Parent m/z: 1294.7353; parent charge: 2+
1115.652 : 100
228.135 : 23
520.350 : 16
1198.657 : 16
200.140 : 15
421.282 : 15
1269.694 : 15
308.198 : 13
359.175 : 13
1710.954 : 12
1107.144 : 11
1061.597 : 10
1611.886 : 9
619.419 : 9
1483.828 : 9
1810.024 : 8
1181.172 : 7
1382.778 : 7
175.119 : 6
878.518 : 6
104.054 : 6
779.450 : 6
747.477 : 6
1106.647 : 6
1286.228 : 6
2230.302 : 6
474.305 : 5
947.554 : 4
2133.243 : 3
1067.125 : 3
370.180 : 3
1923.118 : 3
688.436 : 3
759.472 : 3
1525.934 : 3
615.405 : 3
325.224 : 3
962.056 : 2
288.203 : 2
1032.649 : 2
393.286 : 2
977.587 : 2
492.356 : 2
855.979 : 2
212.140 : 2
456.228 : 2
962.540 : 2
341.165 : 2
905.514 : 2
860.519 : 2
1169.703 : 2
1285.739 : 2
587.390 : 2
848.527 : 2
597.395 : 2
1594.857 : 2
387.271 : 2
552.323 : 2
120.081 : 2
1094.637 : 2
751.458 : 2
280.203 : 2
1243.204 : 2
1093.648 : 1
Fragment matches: 175.119 is y1, 288.203 is y2, 387.271 is y3, 474.305 is y4, 587.390 is y5, 688.436 is y6, 759.472 is y7, 860.519 is y8, 947.554 is y9, 1061.597 is y10, 1198.657 is y11, 1269.694 is y12, 1382.778 is y13, 1483.828 is y14, 1611.886 is y15, 1710.954 is y16, 855.979 is y16^2, 1810.024 is y17, 905.514 is y17^2, 1923.118 is y18, 962.056 is y18^2, 2133.243 is y20, 1067.125 is y20^2, 2230.302 is y21, 1115.652 is y21^2, 1181.172 is y22^2, 228.135 is b2, 359.175 is b3, 456.228 is b4, 779.450 is b7, 878.518 is b8, 977.587 is b9, 1594.857 is y15-17, 1106.647 is y21-18^2, 1107.144 is y21-17^2, 341.165 is b3-18, 200.140 is a2, 751.458 is a7, 1285.739 is p-18^2, 1286.228 is p-17^2, 308.198 is int PPL, 421.282 is int PPLL, 520.350 is int PPLLV, 619.419 is int PPLLVV, 104.054 is immonium M
Candidate sequences:
#1 NLMPPLLVVQTLAHNSTATLSVIR, probability 0.99
Mods: none
Elemental formula: C115H198N32O33S
Intensity explained: 91%
From protein: Vacuolar protein sorting-associated protein 11 homolog (VPS11, Q9H270)
Location: 749-772
Species: Homo sapiens

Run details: The sample was obtained from Homo sapiens. Sample details: material: bladder tissue; method: LC-MS/MS, Q Exactive HF. The proteins underwent trypsin digestion. Peptides were fragmented with HCD.